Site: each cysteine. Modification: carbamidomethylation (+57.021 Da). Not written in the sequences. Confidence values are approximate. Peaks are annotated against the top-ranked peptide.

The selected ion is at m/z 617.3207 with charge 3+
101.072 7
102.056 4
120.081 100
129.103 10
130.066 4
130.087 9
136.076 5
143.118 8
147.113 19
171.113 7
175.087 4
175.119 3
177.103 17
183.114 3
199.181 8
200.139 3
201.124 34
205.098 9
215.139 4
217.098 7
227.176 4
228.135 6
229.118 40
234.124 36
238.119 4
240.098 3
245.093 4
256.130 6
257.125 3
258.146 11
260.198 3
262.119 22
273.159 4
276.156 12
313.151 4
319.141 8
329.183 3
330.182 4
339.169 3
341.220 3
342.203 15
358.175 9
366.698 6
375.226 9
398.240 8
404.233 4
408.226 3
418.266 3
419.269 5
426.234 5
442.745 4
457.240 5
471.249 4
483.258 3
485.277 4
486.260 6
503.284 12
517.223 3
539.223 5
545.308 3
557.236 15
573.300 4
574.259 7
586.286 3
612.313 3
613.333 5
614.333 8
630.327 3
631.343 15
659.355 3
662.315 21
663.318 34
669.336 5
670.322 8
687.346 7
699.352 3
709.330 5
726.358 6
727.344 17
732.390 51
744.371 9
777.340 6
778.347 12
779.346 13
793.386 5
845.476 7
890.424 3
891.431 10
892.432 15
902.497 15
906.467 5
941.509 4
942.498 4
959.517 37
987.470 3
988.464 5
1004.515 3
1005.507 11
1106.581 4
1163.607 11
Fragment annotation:
101.07: immonium Q
102.06: immonium E
120.08: immonium F
129.10: y1-H2O
130.07: y2-NH3 2+
130.09: y1-NH3
143.12: int(GI-CO)
147.11: y1
171.11: int(GI)
177.10: int(FG-CO)
200.14: int(QV-CO)
201.12: int(VE-CO)
205.10: int(FG)
215.14: int(LT)
228.14: int(QV)
229.12: int(VE)
234.12: a2
238.12: int(GPT-H2O)
245.09: b2-NH3
256.13: int(GPT)
257.13: int(QQ)
258.15: y2-H2O
262.12: b2
276.16: y2
313.15: int(GPTG)
319.14: b3
329.18: int(TGIG)
358.18: int(TQQ)
366.70: y6 2+
375.23: y3
426.23: int(PTGIG)
442.75: y8-H2O 2+
457.24: int(TQQV)
485.28: y4-H2O
486.26: y4-NH3
503.28: y4
557.24: b6-NH3
573.30: y11-H2O 2+
574.26: b6
613.33: y5-H2O
631.34: y5
659.36: a7
669.34: b7-H2O
670.32: b7-NH3
687.35: b7
726.36: b8-H2O
727.34: b8-NH3
732.39: y6
744.37: b8
845.48: y7
891.43: b9
902.50: y8
941.51: y9-H2O
942.50: y9-NH3
959.52: y9
987.47: b11-H2O
988.46: b11-NH3
1106.58: y10
1163.61: y11
Possible sequences:
- NFGPTGIGFGGLTQQVEK - 99%
Modified residues: none | Elemental formula: C83H128N22O26 | Monoisotopic mass: 1848.9370 Da | Matched intensity: 73% | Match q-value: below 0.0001 | Precursor neutral mass: 1848.940 Da | Residues the ladder does not order: N1-F2, P4-G6

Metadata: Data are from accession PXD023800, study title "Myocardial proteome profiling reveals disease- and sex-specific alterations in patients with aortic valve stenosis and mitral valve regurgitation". This sample is of Homo sapiens origin. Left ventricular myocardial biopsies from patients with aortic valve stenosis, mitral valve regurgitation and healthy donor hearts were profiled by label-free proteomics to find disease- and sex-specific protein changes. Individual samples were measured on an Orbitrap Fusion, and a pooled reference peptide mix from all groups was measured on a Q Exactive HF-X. Sample details: run type: pooled QC; method: Q Exactive HF-X, label-free data-dependent acquisition, unfractionated. Enzymatic digestion was performed using trypsin. Dissociation method: HCD.